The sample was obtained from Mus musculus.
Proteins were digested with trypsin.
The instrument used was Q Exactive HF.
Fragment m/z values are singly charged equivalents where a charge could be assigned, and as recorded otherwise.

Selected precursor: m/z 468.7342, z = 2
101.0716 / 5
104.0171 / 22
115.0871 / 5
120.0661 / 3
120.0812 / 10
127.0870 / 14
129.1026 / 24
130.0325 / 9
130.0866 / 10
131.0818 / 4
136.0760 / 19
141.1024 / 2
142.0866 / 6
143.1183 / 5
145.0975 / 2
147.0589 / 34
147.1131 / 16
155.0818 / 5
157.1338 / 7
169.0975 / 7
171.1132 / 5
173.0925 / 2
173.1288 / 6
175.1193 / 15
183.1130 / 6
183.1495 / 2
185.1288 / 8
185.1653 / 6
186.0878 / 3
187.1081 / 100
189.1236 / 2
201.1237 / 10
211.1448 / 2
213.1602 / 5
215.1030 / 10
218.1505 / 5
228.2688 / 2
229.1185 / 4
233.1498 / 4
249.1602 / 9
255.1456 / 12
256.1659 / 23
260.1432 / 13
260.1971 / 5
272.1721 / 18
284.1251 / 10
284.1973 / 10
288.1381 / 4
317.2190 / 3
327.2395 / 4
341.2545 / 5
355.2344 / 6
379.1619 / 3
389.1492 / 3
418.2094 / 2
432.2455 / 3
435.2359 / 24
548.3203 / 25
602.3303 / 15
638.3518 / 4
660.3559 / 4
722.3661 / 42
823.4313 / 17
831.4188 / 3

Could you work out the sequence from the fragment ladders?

The precursor, m/z 468.7342 with charge state 2+, has neutral mass 935.454 Da.

We read the y series from the C-terminus, starting from water plus a proton (19.018):
y1 175.1193: +156.1015 = R
y2 272.1721: +97.0528 = P
y3 435.2359: +163.0638 = Y
y4 548.3203: +113.0844 = L/I
y 722.3661: +174.0458 = a gap consistent with S + S
Spacing between the final y ion and MH+: 214.10 = a gap that may be D + V (this step gives no order)

We read the b series from the N-terminus, starting from a proton (1.007):
b2 215.1030: +214.0957 = a gap that may be D + V (this step gives no order)
b 389.1492: +174.0462 = a gap consistent with S + S

That gives <214.0957><174.0462>LYPR; these steps do not settle the rest. I and L are not distinguished.

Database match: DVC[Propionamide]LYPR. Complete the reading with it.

214.0957: DV, 214.095 by calculation
174.0462: C[Propionamide], 174.046 by calculation
Peptide mass: 935.453 Da (calculated).

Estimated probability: 0.90
Matched peaks: 175.1193 [y1]; 272.1721 [y2]; 435.2359 [y3]; 548.3203 [y4]; 722.3661 [y5]; 215.1030 [b2]; 389.1492 [b3]; 255.1456 [y2-NH3]; 418.2094 [y3-NH3]; 187.1081 [a2]; 260.1432 [C[Propionamide]L-CO internal]; 288.1381 [C[Propionamide]L internal]; 136.0760 [Imm-Y]